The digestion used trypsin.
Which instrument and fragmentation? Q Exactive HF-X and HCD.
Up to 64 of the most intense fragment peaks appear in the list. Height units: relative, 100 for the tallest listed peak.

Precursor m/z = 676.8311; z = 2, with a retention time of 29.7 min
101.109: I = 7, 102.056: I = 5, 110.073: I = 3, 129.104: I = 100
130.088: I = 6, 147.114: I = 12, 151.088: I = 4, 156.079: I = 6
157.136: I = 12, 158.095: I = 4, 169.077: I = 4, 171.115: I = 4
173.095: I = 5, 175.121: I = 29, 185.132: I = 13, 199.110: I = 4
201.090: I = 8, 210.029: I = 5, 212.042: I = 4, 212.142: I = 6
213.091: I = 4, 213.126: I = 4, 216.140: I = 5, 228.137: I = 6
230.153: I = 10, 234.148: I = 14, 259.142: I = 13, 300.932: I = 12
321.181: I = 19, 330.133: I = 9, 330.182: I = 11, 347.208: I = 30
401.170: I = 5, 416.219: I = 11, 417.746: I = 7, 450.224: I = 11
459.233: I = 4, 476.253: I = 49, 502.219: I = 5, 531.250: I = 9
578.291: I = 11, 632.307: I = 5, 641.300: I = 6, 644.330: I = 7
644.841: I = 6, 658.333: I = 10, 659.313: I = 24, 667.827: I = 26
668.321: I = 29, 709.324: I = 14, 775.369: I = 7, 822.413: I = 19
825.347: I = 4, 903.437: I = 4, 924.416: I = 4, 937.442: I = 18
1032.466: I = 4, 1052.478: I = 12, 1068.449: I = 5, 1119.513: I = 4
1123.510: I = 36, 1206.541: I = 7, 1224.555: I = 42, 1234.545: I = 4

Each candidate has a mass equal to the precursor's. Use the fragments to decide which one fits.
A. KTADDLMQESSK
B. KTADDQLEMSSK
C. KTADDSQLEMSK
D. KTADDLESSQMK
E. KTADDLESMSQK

A, sequence KTADDLMQESSK.

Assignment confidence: 99%
Ions assigned: 101.11 (a1+) | 102.06 (imm(E)) | 129.10 (y1-H2O+) | 130.09 (y1-NH3+) | 147.11 (y1+) | 173.10 (internal TA) | 212.14 (b2-H2O+) | 213.13 (b2-NH3+) | 216.14 (y2-H2O+) | 230.15 (b2+) | 234.15 (y2+) | 321.18 (y3+) | 416.22 (b4+) | 450.22 (y4+) | 531.25 (b5+) | 578.29 (y5+) | 644.33 (b6+) | 667.83 (parent-H2O++) | 668.32 (parent-NH3++) | 709.32 (y6+) | 775.37 (b7+) | 822.41 (y7+) | 903.44 (b8+) | 937.44 (y8+) | 1032.47 (b9+) | 1052.48 (y9+) | 1119.51 (b10+) | 1123.51 (y10+) | 1206.54 (b11+) | 1224.56 (y11+)